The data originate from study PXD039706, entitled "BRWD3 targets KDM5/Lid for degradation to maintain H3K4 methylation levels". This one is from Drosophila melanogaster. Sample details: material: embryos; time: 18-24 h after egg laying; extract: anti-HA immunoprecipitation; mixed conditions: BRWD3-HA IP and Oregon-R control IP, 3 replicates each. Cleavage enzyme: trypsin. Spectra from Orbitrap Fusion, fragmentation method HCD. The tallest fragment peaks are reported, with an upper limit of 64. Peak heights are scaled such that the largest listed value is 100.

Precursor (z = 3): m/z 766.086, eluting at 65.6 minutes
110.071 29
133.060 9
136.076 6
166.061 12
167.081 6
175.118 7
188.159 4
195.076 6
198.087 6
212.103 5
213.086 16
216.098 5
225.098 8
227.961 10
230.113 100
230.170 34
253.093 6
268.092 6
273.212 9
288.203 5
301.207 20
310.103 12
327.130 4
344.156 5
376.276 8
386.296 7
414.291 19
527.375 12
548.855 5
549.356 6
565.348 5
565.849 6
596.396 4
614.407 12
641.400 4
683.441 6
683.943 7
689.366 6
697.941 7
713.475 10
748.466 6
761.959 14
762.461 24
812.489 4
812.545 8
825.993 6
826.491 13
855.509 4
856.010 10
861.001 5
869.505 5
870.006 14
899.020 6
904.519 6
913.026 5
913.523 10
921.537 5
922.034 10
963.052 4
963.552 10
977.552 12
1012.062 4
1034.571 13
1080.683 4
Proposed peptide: (tmt)-AILSVVQRPSIEQSSQNPN
Probability correct: 0.99
Could also be: none in contention
Modified residues: a TMT 6/10/11-plex tag on the N-terminus | Calculated mass: 2295.2386 Da | Bond coverage: 14 of 18 | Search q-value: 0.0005 | Taxon: Drosophila melanogaster | Specificity: one end was not made by the enzyme | Order taken from the database: Q7-R8, P9-E12
Matched peaks:
| m/z | ion |
|---|---|
| 133.060 | y1 |
| 198.087 | internal QS-H2O |
| 212.103 | y2-H2O |
| 213.086 | y2-NH3 |
| 216.098 | internal QS |
| 230.113 | y2 |
| 230.170 | tag ion |
| 273.212 | a1 |
| 301.207 | b1 |
| 327.130 | y3-NH3 |
| 344.156 | y3 |
| 386.296 | a2 |
| 414.291 | b2 |
| 527.375 | b3 |
| 548.855 | b8++ |
| 549.356 | b8++ isotope |
| 596.396 | b4-H2O |
| 614.407 | b4 |
| 713.475 | b5 |
| 761.959 | b12++ |
| 762.461 | b12++ isotope |
| 812.545 | b6 |
| 825.993 | b13++ |
| 869.505 | b14++ |
| 913.026 | b15++ |
| 913.523 | b15++ isotope |